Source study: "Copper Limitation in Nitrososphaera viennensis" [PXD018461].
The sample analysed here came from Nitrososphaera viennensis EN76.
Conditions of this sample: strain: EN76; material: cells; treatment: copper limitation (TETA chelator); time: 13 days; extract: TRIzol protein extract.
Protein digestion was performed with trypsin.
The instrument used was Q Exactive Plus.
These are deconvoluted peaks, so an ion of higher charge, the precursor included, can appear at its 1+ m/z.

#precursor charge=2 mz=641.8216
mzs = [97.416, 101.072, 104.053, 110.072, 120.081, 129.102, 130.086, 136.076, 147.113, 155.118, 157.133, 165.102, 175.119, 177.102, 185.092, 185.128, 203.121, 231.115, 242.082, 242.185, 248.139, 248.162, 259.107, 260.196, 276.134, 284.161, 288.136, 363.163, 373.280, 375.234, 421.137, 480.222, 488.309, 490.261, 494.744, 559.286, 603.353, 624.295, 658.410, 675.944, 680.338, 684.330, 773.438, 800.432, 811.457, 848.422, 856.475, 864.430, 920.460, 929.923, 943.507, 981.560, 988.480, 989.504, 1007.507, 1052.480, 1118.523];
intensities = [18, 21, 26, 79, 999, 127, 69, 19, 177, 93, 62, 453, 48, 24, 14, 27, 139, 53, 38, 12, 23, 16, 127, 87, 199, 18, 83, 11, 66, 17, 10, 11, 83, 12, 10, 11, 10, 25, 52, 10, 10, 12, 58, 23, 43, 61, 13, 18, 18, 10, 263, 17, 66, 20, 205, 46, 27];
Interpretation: FQSM(+15.99)DAVDILK
P(correct): 99%
Not ruled out: none
Precursor mass error: +0.9 ppm; Share of listed intensity explained: 63%; Bond coverage: 8 of 10; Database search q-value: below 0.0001; From protein: Superoxide dismutase (sodA, A0A060HP82); Protein positions: 59-69; Species: Nitrososphaera viennensis; Neutral mass: 1281.629 Da; Order not shown by the fragments: F1-Q2, A6-V7
Annotated peaks:
imm Q: 101.07
imm M: 104.05
imm F: 120.08
y1-H2O: 129.10
y1-NH3: 130.09
y1: 147.11
y2-H2O: 242.19
a2: 248.14
b2-NH3: 259.11
y2: 260.20
b2: 276.13
b3: 363.16
y3: 373.28
internal-SM(+15.99)DA: 421.14
y4: 488.31
y10-H2O++: 559.29
y6: 658.41
y7: 773.44
y8-CH4SO: 856.48
y9-CH4SO: 943.51
y9-H2O: 989.50
y9: 1007.51
b10-H2O: 1118.52